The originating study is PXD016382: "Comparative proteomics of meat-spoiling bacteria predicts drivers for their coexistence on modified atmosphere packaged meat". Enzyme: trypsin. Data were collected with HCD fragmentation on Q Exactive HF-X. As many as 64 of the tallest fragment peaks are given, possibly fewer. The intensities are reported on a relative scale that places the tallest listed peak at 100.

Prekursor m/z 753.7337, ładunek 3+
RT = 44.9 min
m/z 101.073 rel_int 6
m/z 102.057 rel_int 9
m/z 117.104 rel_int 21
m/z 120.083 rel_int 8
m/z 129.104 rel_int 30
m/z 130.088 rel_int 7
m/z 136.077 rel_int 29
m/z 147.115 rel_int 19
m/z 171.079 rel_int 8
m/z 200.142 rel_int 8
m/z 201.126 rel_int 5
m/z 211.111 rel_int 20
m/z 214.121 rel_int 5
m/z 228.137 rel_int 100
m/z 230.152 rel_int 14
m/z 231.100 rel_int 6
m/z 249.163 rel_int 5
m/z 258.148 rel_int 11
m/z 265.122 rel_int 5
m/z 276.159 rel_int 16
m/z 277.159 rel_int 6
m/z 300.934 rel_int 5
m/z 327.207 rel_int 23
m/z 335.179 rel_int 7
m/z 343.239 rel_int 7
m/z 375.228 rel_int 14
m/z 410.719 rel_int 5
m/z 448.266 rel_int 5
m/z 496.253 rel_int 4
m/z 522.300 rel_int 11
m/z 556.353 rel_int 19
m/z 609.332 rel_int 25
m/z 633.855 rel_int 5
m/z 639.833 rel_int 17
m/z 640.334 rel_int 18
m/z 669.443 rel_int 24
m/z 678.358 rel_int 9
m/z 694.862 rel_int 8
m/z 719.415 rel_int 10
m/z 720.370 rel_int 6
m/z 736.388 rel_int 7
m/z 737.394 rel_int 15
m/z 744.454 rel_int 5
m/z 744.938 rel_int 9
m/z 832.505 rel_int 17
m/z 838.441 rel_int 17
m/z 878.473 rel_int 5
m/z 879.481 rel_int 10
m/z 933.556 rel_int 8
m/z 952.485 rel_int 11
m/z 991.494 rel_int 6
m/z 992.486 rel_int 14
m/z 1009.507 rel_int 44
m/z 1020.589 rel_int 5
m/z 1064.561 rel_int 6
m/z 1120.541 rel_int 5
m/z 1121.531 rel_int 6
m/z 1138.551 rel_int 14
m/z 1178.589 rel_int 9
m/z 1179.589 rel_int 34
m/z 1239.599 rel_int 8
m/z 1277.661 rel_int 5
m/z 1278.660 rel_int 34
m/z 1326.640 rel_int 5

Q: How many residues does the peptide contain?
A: Peptide length = 20 residues.

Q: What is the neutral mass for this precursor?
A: From (m/z − 1.00728) × 3 we get 2258.179 Da.

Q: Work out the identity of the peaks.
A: 101.073 -> imm(Q), 102.057 -> imm(E), 120.083 -> imm(F), 129.104 -> y1-18, 130.088 -> y1-17, 136.077 -> imm(Y), 147.115 -> y1, 200.142 -> internal-IN-28, 214.121 -> internal-NV, 228.137 -> internal-IN, 230.152 -> b2, 231.100 -> internal-TE, 249.163 -> internal-LY-28, 258.148 -> y2-18, 265.122 -> internal-YT, 276.159 -> y2, 277.159 -> internal-LY, 327.207 -> internal-INV, 343.239 -> b3, 375.228 -> y3, 410.719 -> y7-18^2, 496.253 -> y9-18^2, 522.300 -> y4, 556.353 -> b5, 609.332 -> y5, 669.443 -> b6, 720.370 -> y6-17, 737.394 -> y6, 832.505 -> b7, 838.441 -> y7, 933.556 -> b8, 952.485 -> y8, 991.494 -> y9-18, 992.486 -> y9-17, 1009.507 -> y9, 1020.589 -> b9, 1120.541 -> y10-18, 1121.531 -> y10-17, 1138.551 -> y10, 1239.599 -> y11, 1326.640 -> y12

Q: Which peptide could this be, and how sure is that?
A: TKINVLYTSTEGNTQSFVEK
ID confidence: secure

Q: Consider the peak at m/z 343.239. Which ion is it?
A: m/z 343.239 represents b3, namely the first 3 residues (TKI), charge 1+.